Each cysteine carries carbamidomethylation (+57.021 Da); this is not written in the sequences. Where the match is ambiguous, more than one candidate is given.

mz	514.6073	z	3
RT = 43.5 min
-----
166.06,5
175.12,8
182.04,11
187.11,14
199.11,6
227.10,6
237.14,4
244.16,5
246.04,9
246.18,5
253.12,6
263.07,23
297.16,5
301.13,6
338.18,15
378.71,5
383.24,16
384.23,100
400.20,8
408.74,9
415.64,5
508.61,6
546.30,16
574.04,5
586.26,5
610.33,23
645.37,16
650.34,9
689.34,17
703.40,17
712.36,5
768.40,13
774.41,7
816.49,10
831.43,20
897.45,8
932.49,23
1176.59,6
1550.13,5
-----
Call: RINPETGEVYHVK (high)
Modified residues: none
Molecular formula: C68H108N20O21
Precursor mass error: +0.2 ppm
Bond coverage: 8 of 12
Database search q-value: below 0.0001
Protein: Adenylate kinase (adk, O66490)
Residues: 125-137
Residues the ladder does not order: R1-N3, P4-E5, V12-K13
Explained peaks:
199.11 → int. PE-28
227.10 → int. PE
237.14 → int. HV
246.18 → y2
297.16 → b5-17^2
301.13 → int. YH
378.71 → y6-18^2
383.24 → y3
384.23 → b3
400.20 → int. VYH
508.61 → parent-18^3
546.30 → y4
610.33 → b5
645.37 → y5
768.40 → b7
774.41 → y6
831.43 → y7
897.45 → b8
932.49 → y8

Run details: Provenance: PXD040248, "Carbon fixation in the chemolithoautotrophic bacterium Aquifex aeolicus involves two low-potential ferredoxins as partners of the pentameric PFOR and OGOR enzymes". Organism(s): Aquifex aeolicus. Recorded for this sample: strain: VF5; material: cells; medium: SME mineral medium with H2/CO2 and thiosulfate; time: late exponential phase; extract: soluble fraction. Proteins were cut into peptides with trypsin. MS instrument: Q Exactive | fragmentation: HCD.